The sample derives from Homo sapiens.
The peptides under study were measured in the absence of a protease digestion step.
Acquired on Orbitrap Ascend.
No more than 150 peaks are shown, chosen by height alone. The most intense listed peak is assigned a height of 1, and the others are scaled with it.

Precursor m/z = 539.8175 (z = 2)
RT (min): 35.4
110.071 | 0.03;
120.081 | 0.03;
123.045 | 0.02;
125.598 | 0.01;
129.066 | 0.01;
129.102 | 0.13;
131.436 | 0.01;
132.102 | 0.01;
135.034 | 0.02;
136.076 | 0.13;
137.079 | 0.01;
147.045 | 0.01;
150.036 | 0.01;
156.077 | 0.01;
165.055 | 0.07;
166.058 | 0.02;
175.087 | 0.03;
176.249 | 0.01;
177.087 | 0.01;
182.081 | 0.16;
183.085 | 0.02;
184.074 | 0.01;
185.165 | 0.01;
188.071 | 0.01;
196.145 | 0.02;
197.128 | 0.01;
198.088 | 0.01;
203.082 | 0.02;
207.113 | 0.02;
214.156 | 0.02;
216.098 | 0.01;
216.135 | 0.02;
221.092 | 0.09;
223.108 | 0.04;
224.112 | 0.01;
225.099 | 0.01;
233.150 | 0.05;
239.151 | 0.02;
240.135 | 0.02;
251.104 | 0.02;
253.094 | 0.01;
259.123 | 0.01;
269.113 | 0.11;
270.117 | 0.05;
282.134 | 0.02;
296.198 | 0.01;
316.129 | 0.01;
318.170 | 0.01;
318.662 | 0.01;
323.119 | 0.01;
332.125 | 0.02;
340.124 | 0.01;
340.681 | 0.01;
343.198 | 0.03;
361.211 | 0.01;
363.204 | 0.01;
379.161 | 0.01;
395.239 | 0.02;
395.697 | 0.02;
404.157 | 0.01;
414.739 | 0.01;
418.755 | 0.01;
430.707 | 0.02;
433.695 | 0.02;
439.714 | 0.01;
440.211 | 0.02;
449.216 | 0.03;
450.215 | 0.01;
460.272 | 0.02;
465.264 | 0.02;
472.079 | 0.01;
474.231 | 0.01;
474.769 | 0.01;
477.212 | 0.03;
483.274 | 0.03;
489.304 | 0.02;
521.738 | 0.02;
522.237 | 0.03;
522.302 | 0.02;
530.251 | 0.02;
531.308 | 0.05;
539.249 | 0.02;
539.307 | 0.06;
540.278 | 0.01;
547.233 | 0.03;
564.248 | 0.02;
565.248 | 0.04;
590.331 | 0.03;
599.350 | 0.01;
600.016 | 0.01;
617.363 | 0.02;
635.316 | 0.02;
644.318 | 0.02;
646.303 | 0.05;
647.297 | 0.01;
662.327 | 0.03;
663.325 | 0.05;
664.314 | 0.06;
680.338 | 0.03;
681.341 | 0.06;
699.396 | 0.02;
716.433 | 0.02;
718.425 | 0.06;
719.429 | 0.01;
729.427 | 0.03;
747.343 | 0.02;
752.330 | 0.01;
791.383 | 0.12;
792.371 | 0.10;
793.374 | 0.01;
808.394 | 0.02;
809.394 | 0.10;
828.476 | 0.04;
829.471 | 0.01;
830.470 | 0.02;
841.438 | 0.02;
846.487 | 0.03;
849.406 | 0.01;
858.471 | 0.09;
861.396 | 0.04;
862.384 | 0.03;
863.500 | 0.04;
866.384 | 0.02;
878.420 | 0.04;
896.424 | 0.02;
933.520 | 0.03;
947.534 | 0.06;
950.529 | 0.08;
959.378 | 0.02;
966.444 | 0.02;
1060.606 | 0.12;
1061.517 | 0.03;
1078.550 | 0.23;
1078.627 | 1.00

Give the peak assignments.
immonium F at 120.08; y1 at 132.10; b2 at 216.14; y2 at 233.15; y3-H2O at 343.20; y3 at 361.21; b3 at 363.20; b7-H2O 2+ at 414.74; b8-H2O 2+ at 465.26; y4 at 489.30; precursor-NH3 2+ at 531.31; b5 at 590.33; y5-H2O at 599.35; y5 at 617.36; y6 at 716.43; b6 at 718.43; b6 13C at 719.43; b7-H2O at 828.48; b7 at 846.49; y7 at 863.50; b8 at 947.53; y8 at 950.53; precursor at 1078.63

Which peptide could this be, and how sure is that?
{"KSFVQKQTL": "99%"}

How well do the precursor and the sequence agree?
Using the theoretical m/z of 539.8164, one obtains an error of +2.0 ppm.

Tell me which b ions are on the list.
b2, b3, b5, b6, b7 and b8.